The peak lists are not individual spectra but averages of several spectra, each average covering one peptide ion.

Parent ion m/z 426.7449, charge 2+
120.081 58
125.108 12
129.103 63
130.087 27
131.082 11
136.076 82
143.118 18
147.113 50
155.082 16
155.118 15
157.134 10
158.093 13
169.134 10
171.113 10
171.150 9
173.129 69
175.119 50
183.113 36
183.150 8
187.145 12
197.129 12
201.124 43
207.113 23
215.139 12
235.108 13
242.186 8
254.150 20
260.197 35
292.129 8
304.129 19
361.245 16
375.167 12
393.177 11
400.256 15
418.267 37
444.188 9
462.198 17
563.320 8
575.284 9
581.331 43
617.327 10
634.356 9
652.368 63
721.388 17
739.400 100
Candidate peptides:
1. LSAYGTLK, 0.99
Modified residues: none; Molecular formula: C39H65N9O12; Share of listed intensity explained: 73%; Bond coverage: 7 of 7; From protein: Flagellar hook-associated protein 2 (fliD, P24216); Order not shown by the fragments: none
Annotated peaks:
739.400: y7
136.076: Y immonium
173.129: a2
652.368: y6
129.103: y1-H2O
147.113: y1
201.124: b2
581.331: y5
418.267: y4
183.113: b2-H2O
260.197: y2
130.087: y1-NH3
207.113: int. AY-CO
254.150: b3-H2O
721.388: y7-H2O
361.245: y3
400.256: y4-H2O
235.108: int. AY
215.139: int. TL
187.145: int. TL-CO
197.129: int. TL-H2O
393.177: int. AYGT
634.356: y6-H2O
575.284: b6-H2O
242.186: y2-H2O
563.320: y5-H2O
292.129: int. AYG

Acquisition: Material from Escherichia coli was analysed. The technique used to fragment the peptides was HCD.